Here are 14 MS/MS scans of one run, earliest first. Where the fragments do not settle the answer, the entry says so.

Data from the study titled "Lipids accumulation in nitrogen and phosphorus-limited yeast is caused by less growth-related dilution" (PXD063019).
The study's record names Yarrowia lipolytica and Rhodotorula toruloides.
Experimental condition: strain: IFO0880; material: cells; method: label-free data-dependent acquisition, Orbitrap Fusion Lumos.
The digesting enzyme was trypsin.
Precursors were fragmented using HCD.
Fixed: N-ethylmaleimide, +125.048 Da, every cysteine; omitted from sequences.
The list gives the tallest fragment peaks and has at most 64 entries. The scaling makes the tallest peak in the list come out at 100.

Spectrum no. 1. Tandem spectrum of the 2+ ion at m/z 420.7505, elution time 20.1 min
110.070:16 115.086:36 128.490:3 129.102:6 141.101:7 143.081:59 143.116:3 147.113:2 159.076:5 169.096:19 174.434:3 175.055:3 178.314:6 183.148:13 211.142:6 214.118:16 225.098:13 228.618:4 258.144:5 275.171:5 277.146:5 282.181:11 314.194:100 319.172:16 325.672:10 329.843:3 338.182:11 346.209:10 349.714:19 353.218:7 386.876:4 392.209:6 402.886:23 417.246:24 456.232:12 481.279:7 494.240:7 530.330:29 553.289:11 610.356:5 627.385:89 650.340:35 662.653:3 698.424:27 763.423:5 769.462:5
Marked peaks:
147.113: y1
530.330: y5
627.385: y6
314.194: y6^2
698.424: y7
349.714: y7^2
769.462: y8
143.081: b2
214.118: b3
129.102: y1-H2O
610.356: y6-NH3
115.086: a2
141.101: internal-AP-CO
169.096: internal-AP
481.279: internal-PKGTP
Ranked matches: {"AAAPKGTPK": 0.75}
Probably mixed in: TGLSHLPPHGSR (3+, m/z 420.23): b2 159.076, y3 319.172, y4 456.232, y6 650.340, y7 763.423

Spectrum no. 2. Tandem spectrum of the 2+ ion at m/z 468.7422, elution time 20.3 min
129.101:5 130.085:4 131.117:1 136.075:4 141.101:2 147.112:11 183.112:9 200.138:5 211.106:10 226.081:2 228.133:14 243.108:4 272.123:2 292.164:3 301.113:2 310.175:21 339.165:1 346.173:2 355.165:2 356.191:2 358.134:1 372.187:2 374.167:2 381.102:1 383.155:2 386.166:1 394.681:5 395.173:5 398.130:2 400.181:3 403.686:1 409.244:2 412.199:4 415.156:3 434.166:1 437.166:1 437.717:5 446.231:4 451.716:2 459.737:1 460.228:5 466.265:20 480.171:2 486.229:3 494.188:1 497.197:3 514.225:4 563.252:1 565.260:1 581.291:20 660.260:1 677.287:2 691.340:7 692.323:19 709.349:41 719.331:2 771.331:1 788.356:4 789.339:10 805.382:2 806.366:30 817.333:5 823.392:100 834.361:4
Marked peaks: no ion series assigned
Ranked matches: no confident match

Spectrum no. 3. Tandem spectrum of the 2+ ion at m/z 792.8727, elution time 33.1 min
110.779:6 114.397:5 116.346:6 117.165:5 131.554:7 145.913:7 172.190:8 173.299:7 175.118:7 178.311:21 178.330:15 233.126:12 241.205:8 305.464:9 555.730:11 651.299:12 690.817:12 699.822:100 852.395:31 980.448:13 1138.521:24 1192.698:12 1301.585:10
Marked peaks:
175.118: y1
852.395: y9
980.448: y10
1138.521: y12
1301.585: y13
651.299: y13^2
699.822: y14^2
690.817: y14-H2O^2
Ranked matches: {"VSPYGTQGGSSNGFAR": 0.90}
Matched intensity: 60%

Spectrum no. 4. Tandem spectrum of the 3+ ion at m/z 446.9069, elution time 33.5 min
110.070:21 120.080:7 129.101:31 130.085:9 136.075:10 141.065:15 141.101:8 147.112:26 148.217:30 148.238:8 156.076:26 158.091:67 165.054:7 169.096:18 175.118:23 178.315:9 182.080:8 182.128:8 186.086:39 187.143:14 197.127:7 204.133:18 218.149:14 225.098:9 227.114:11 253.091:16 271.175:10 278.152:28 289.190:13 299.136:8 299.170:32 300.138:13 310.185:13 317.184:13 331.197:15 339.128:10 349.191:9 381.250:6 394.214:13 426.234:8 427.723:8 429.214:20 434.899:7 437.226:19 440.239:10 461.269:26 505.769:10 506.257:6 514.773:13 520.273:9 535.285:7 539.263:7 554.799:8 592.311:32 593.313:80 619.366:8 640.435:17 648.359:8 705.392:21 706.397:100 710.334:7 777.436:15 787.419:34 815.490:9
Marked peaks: no ion series assigned
Ranked matches: none found

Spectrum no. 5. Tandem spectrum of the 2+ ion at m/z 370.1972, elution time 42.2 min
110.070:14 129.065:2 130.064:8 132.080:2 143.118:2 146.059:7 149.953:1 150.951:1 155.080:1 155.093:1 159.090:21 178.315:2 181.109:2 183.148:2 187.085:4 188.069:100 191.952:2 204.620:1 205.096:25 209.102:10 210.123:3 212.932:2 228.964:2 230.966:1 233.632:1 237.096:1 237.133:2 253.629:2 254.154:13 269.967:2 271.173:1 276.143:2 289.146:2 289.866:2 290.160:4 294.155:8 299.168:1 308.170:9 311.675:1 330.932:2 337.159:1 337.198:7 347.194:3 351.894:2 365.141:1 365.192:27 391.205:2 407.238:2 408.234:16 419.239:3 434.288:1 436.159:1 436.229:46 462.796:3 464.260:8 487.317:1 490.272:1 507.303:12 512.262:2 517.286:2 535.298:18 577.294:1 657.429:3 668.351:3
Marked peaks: no ion series assigned
Ranked matches: unassigned

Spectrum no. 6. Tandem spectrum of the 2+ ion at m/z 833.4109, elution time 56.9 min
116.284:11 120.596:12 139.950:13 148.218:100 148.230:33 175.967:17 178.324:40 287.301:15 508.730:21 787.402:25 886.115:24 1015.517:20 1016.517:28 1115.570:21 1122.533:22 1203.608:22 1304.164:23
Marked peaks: no ion series assigned
Ranked matches: unknown

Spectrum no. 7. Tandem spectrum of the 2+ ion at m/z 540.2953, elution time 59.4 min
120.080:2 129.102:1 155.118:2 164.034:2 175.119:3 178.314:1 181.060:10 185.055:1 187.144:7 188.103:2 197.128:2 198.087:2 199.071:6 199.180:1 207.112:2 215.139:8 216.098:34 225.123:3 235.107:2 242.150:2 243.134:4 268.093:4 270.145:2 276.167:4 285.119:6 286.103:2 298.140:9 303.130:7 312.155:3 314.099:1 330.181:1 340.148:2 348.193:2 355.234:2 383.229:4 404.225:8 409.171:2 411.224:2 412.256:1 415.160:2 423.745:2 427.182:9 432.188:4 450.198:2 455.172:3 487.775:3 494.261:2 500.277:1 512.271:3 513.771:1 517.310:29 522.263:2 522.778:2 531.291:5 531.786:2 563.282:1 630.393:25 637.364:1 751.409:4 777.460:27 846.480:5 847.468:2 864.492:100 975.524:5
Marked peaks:
175.119: y1
276.167: y2
404.225: y4
517.310: y5
630.393: y6
450.198: b5
563.282: b6
500.277: y5-NH3
432.188: b5-H2O
531.291: p-H2O^2
531.786: p-NH3^2
242.150: internal-IAG
355.234: internal-GIIA
Ranked matches: {"AGYTGIIAGTR": 0.75}

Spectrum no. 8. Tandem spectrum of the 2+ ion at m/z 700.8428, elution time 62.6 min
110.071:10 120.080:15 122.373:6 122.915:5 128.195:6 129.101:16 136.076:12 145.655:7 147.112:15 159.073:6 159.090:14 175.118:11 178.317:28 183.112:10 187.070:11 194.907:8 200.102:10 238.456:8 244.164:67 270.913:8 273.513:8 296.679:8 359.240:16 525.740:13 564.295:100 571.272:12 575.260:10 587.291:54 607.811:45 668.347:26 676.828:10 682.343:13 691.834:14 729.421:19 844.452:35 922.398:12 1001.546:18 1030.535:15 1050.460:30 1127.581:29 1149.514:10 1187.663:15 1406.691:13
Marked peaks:
175.118: y1
359.240: y3
729.421: y6
844.452: y7
1030.535: y8
1127.581: y9
564.295: y9^2
607.811: y10^2
187.070: b2
691.834: p-H2O^2
159.090: imm. W
Ranked matches: {"GESPWDQEIALR": 0.98}
Matched intensity: 39%

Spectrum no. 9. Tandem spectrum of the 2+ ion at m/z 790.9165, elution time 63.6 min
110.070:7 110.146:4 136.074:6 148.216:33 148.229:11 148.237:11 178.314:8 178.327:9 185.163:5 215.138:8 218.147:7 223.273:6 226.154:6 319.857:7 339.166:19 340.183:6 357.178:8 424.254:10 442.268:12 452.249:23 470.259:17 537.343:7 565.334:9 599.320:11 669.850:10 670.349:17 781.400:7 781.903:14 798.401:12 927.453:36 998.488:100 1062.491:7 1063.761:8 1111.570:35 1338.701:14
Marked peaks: no ion series assigned
Ranked matches: none found

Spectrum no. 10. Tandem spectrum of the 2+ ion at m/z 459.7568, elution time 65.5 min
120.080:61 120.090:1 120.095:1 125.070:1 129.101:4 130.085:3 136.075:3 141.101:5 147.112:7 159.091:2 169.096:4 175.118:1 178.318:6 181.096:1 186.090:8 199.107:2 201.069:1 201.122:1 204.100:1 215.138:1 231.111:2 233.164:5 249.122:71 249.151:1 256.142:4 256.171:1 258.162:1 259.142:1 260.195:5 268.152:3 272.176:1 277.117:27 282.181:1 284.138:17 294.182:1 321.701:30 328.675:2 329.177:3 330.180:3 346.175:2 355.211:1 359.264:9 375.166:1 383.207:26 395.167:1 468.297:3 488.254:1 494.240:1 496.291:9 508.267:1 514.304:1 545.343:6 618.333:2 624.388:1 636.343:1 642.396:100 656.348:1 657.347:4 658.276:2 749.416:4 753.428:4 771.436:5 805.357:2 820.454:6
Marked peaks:
147.112: y1
260.195: y2
359.264: y3
545.343: y4
642.396: y5
321.701: y5^2
771.436: y6
277.117: b2
129.101: y1-H2O
130.085: y1-NH3
753.428: y6-H2O
249.122: a2
346.175: a3
256.142: internal-PW-CO
284.138: internal-PW
383.207: internal-PWV
496.291: internal-PWVL
120.080: imm. F
159.091: imm. W
Ranked matches: {"FEPWVLK": 0.95}
Matched intensity: 80%

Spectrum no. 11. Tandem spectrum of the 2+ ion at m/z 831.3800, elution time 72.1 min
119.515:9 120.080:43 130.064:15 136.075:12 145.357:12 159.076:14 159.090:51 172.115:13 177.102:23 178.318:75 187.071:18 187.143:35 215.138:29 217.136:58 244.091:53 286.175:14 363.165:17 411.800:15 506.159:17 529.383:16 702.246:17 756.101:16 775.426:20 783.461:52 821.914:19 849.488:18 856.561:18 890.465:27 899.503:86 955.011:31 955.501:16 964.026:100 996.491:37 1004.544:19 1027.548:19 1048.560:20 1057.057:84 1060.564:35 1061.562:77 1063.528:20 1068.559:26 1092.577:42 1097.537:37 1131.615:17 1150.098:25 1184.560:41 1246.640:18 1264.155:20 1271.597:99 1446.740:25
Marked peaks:
996.491: y8
1097.537: y9
1184.560: y10
1271.597: y11
187.071: b2
244.091: b3
159.076: a2
363.165: internal-AGFS
120.080: imm. F
136.075: imm. Y
Ranked matches: {"DAGFSSTSDLEEYLK": 0.90}
Matched intensity: 23%

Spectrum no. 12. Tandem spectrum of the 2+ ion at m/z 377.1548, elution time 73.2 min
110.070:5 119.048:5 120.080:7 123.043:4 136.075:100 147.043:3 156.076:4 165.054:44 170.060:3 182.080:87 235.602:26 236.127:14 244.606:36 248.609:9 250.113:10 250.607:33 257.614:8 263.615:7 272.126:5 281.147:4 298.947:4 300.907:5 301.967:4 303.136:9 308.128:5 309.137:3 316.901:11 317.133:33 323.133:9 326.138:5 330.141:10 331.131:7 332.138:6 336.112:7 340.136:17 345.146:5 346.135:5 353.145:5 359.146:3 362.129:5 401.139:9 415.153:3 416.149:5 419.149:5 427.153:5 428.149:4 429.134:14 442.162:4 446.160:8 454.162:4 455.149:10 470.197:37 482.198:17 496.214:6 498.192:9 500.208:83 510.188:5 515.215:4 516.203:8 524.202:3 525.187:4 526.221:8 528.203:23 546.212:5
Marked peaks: no ion series assigned
Ranked matches: not identified

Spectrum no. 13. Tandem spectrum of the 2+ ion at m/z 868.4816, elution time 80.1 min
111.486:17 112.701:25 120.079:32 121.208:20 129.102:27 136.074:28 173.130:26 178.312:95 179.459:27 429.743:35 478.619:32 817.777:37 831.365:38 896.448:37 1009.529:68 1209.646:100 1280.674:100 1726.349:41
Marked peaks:
896.448: y8
1009.529: y9
1209.646: y11
1280.674: y12
129.102: y1-H2O
120.079: imm. F
Ranked matches: {"LTQLASIITQTTGNFK": 0.90}
Matched intensity: 46%

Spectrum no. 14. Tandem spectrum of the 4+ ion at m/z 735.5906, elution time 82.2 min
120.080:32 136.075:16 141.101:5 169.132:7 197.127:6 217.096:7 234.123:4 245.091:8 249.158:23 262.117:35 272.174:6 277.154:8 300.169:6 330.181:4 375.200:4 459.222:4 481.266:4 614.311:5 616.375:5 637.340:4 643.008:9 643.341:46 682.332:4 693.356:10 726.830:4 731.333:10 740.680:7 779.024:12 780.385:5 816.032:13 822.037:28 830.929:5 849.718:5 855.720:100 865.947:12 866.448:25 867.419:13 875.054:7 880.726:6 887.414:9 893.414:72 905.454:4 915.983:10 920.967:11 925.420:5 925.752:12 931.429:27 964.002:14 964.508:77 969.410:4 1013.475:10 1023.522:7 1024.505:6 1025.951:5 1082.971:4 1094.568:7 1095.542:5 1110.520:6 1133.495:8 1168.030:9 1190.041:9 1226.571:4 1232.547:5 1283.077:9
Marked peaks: no ion series assigned
Ranked matches: unknown